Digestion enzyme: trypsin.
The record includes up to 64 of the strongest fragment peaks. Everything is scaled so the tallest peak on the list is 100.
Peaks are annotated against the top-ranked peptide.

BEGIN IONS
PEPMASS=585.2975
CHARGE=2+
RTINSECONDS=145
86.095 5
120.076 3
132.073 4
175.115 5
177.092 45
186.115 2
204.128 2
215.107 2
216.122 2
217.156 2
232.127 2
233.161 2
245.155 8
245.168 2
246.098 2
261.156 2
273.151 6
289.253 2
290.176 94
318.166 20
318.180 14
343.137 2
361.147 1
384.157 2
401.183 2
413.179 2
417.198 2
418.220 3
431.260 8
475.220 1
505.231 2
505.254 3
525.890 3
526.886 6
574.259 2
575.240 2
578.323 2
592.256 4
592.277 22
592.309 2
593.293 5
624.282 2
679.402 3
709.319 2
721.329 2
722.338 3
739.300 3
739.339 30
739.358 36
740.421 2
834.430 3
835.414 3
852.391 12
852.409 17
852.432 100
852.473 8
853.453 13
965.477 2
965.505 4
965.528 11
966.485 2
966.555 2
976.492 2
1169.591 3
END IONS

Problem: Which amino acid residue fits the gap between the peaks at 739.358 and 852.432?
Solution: They sit 113.074 apart, and that matches leucine or isoleucine (L/I) (residue mass 113.084).

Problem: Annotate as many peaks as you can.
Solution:
- 175.115: y1
- 418.220: y3
- 505.254: y4
- 592.277: y5
- 739.358: y6
- 852.432: y7
- 965.528: y8
- 318.180: b2
- 431.260: b3
- 578.323: b4
- 721.329: y6-H2O
- 722.338: y6-NH3
- 834.430: y7-H2O
- 835.414: y7-NH3
- 343.137: int. SSW-H2O
- 361.147: int. SSW
- 86.095: immonium L/I

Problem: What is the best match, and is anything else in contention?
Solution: {"[Carbamidomethyl]-FLLFSSWGR": "fairly confident"}

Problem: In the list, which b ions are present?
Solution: b2, b3 and b4.